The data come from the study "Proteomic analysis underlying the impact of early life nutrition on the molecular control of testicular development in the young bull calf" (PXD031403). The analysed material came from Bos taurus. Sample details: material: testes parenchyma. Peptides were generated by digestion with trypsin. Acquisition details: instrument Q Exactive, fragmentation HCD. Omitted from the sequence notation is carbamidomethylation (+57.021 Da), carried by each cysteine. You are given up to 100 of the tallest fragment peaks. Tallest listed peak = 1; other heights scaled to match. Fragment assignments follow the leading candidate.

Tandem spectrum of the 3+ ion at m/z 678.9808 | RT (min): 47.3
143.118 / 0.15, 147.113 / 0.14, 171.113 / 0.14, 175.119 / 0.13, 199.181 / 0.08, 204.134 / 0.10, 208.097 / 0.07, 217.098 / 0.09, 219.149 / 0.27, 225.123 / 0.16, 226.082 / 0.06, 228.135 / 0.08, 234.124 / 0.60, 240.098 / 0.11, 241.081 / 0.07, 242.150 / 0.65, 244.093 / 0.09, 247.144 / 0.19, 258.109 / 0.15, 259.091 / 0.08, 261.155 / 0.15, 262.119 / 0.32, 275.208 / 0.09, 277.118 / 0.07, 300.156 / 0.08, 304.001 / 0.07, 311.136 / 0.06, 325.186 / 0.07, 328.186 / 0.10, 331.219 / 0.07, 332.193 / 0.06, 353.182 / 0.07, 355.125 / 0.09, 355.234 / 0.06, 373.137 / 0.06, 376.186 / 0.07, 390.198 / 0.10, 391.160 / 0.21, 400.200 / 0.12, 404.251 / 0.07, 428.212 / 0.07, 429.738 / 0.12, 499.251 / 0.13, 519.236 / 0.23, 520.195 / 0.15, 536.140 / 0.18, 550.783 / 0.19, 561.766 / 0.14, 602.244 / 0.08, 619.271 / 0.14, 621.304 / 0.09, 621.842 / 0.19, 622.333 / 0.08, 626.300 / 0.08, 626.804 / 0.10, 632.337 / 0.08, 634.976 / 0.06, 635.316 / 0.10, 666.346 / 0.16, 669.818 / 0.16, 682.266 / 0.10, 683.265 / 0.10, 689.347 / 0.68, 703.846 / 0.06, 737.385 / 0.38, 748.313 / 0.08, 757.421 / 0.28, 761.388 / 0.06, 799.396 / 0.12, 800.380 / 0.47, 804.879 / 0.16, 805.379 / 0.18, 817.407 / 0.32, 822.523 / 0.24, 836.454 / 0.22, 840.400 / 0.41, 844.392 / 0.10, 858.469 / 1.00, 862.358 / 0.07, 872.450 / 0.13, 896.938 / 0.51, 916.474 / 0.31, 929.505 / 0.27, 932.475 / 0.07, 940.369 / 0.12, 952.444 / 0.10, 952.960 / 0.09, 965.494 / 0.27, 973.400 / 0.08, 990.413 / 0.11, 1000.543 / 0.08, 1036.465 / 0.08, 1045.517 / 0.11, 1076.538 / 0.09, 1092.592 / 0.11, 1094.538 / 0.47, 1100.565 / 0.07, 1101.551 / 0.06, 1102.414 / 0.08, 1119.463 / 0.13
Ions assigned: 147.11 y1 | 261.16 y2 | 390.20 y3 | 519.24 y4 | 689.35 y6 | 817.41 y7 | 916.47 y8 | 1045.52 y9 | 247.14 b2 | 376.19 b3 | 619.27 b5 | 748.31 b6 | 862.36 b7 | 990.41 b8 | 1119.46 b9 | 799.40 y7-H2O | 800.38 y7-NH3 | 400.20 y7-H2O++ | 602.24 b5-NH3 | 219.15 a2 | 300.16 internal GIE | 355.13 internal ENE-H2O | 373.14 internal ENE | 428.21 internal QGIE
Leading candidate: VFENEENQEVQGIEENK
Conf.: 0.99
Formula: C85H131N23O35; Calculated monoisotopic mass: 2033.9178 Da; Intensity explained: 26%; Bonds covered: 13 of 16; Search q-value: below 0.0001; Organism: Bos taurus; Observed mass: 2033.921 Da; Order taken from the database: V1-F2, N4-E5, G12-I13
Apparently also in the isolation window: NFEEVAFDEKK, charge 2, m/z 678.33; its peaks: 262.12 b2 | 275.21 y2 | 391.16 b3 | 404.25 y3 | 666.35 y5 | 737.39 y6 | 836.45 y7 | 965.49 y8 | 1094.54 y9